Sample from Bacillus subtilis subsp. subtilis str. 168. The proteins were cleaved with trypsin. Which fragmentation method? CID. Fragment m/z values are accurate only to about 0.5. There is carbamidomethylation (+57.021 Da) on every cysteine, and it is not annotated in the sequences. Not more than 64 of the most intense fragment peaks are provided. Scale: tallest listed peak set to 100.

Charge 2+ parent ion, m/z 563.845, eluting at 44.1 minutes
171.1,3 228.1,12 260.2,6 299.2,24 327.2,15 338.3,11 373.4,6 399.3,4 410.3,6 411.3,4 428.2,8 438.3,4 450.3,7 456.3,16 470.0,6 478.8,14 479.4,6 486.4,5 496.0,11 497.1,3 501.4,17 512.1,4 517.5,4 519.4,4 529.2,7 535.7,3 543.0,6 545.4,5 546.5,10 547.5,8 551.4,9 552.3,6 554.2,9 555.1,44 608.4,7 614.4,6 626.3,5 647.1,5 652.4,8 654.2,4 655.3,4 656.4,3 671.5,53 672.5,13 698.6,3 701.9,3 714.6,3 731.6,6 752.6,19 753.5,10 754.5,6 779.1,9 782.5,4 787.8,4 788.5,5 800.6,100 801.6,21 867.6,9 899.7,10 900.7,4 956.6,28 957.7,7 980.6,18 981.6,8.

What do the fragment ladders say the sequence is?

The precursor appears at m/z 563.845 with charge 2+; its neutral mass is 1125.675 Da.

With water plus a proton (19.018) as the starting point, the y ladder from the C-terminus reads:
y2 260.2: +241.2 = a gap that may be K/Q + L/I (this step gives no order)
y3 373.4: +113.2 = L/I
y4 501.4: +128.0 = K/Q
y5 614.4: +113.0 = L/I
y6 671.5: +57.1 = G
y7 800.6: +129.1 = E
y8 899.7: +99.1 = V
y9 956.6: +56.9 = G
Remaining mass between the last y ion and MH+: 170.1 = a gap that may be A + V, or G + L/I (this step gives no order)

Stepping through the b ions from the N-terminus, beginning from a proton (1.007):
b2 171.1: +170.1 = a gap that may be A + V, or G + L/I (this step gives no order)
b3 228.1: +57.0 = G
b4 327.2: +99.1 = V
b5 456.3: +129.1 = E
b7 626.3: +170.0 = a gap that may be A + V, or G + L/I (this step gives no order)
b9 867.6: +241.3 = a gap that may be K/Q + L/I (this step gives no order)
b10 980.6: +113.0 = L/I
From the last b ion up to MH+ less water: 128.1 = K/Q

That gives (170.1 Da)GVEGL(K/Q)LL(K/Q); these steps do not settle the rest. Each L may be isoleucine.

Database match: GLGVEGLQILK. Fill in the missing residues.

The gap of 170.1 is GL, calculated 170.106.
Whole peptide: calculated 1125.676 Da, measured 1125.675.

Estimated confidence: 0.99
What each peak is: b2 171.1, b3 228.1, y2 260.2, a4 299.2, b4 327.2, y3 373.4, a5 428.2, b5-H2O 438.3, y8^2 450.3, b5 456.3, y9^2 478.8, y4 501.4, precursor-H2O^2 555.1, b7-H2O 608.4, y5 614.4, b7 626.3, y6 671.5, y6 13C 672.5, y7-H2O 782.5, y7 800.6, y7 13C 801.6, b9 867.6, y8 899.7, y8 13C 900.7, y9 956.6, y9 13C 957.7, b10 980.6, b10 13C 981.6